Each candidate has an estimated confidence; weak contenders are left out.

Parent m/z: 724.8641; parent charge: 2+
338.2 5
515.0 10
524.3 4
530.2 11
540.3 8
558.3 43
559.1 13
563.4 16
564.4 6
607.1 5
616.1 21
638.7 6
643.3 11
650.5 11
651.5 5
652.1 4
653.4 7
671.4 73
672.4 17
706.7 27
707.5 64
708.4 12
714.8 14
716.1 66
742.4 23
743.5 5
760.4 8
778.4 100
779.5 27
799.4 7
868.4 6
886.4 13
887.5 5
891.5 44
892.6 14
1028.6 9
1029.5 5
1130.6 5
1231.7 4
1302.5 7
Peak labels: 778.4 y8 | 671.4 b6 | 716.1 precursor-H2O++ | 707.5 y7 | 891.5 y9 | 558.3 b5 or y11++ | 779.5 y8 iso1 | 742.4 b7 | 616.1 y12++ | 672.4 b6 iso1 | 563.4 y5 | 892.6 y9 iso1 | 886.4 b9 | 708.4 y7 iso1 | 530.2 a5 | 643.3 a6 | 650.5 y6 | 515.0 y10++ | 1028.6 y10 | 540.3 b5-H2O | 760.4 y8-H2O | 653.4 b6-H2O | 799.4 b8 | 1302.5 b13 | 868.4 b9-H2O | 564.4 y5 iso1 | 743.5 b7 iso1 | 887.5 b9 iso1 | 1130.6 b11 | 1029.5 y10 iso1 | 1231.7 b12
Candidate: FADSHIAGSPFTAK
Estimated confidence: almost certain, 99%
Mods: none | Formula: C66H97N17O20 | Calculated mass: 1447.7096 Da | Matched intensity: 89% | Measured neutral mass: 1447.714 Da

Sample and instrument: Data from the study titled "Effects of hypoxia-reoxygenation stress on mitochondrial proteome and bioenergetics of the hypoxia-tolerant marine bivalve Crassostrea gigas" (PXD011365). The sample comes from Magallana gigas. Experimental condition: material: gill mitochondria. The proteins were cleaved with trypsin. The experiment used CID for fragmentation. The fragment scans are low resolution (about ±0.5 m/z).